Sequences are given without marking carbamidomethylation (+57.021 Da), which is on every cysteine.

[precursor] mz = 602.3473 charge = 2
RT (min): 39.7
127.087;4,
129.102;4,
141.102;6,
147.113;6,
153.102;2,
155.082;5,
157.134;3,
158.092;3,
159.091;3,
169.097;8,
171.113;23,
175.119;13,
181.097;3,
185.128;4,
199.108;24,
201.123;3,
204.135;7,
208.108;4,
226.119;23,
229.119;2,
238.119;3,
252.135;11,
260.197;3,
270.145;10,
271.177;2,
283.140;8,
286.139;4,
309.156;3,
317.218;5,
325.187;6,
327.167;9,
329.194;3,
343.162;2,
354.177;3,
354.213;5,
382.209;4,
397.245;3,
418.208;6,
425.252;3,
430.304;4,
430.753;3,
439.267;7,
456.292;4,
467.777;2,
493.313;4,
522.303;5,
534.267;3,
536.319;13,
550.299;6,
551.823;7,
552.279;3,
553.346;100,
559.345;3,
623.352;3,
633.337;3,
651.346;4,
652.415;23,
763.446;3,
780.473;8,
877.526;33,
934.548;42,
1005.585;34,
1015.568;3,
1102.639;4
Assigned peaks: [(175.119, "y1"), (456.292, "y4"), (553.346, "y5"), (652.415, "y6"), (780.473, "y7"), (877.526, "y8"), (439.267, "y8(2+)"), (934.548, "y9"), (467.777, "y9(2+)"), (1005.585, "y10"), (1102.639, "y11"), (551.823, "y11(2+)"), (199.108, "b2"), (270.145, "b3"), (327.167, "b4"), (552.279, "b6"), (651.346, "b7"), (158.092, "y1-NH3"), (536.319, "y5-NH3"), (763.446, "y7-NH3"), (430.753, "y8-NH3(2+)"), (181.097, "b2-H2O"), (252.135, "b3-H2O"), (309.156, "b4-H2O"), (534.267, "b6-H2O"), (633.337, "b7-H2O"), (171.113, "a2"), (623.352, "a7"), (127.087, "internal GP-CO"), (141.102, "internal PA-CO"), (155.082, "internal GP"), (157.134, "internal LA-CO"), (169.097, "internal PA"), (185.128, "internal LA"), (226.119, "internal PQ"), (283.140, "internal GPQ"), (325.187, "internal PQV"), (354.177, "internal AGPQ"), (382.209, "internal GPQV"), (550.299, "internal PAGPQV")]
Sequence: TPAGPQVPPLAR (very strong)
Modifications: none
Chemical formula: C54H90N16O15
Calculated mass: 1202.6772 Da
Precursor error: +2.4 ppm
Intensity explained: 85%
Taxon: Homo sapiens
Residues whose order the peaks leave open: P9-A11

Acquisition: The biological source of the sample is Homo sapiens. Sample conditions: clinical group: histologically normal; time: adult; material: heart; extract: basic reversed-phase peptide fractionation; method: basic reversed-phase fractionation, LTQ Orbitrap Elite; fraction: 11. Ion dissociation was performed by HCD.